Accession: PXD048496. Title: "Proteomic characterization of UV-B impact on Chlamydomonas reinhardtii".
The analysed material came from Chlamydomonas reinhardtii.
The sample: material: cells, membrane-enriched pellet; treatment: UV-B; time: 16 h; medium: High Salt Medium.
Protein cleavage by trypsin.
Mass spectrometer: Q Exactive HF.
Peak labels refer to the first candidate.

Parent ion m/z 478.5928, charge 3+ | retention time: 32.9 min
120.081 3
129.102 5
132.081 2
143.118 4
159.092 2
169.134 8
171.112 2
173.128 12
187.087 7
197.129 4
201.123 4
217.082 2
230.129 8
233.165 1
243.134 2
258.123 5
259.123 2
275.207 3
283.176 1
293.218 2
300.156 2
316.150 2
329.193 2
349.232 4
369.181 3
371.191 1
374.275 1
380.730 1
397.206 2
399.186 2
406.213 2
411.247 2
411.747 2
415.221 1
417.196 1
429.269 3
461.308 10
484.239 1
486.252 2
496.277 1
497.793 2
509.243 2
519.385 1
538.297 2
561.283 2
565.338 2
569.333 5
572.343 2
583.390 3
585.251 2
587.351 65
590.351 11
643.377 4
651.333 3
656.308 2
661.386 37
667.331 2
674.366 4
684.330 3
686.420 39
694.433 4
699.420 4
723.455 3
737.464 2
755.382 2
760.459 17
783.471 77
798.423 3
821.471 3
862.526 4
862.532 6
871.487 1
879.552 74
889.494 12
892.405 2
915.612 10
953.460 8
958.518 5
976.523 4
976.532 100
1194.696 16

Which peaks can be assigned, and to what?
275.207 = y2, 374.275 = y3, 461.308 = y4, 590.351 = y5, 661.386 = y6, 760.459 = y7, 380.730 = y7++, 889.494 = y8, 976.532 = y9, 538.297 = y10++, 258.123 = b2, 129.102 = y1-H2O, 572.343 = y5-H2O, 643.377 = y6-H2O, 871.487 = y8-H2O, 958.518 = y9-H2O, 656.308 = b6-H2O, 230.129 = a2, 300.156 = internal EVA, 316.150 = internal VSE, 415.221 = internal VSEV, 417.196 = internal TVSE, 159.092 = immonium W

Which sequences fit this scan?
  AWTVSEVAESVKK - almost certain
Another precursor seems to contribute: GIPVEAVIR (2+), giving 171.112 = b2, 496.277 = b5, 587.351 = y5, 686.420 = y6, 783.471 = y7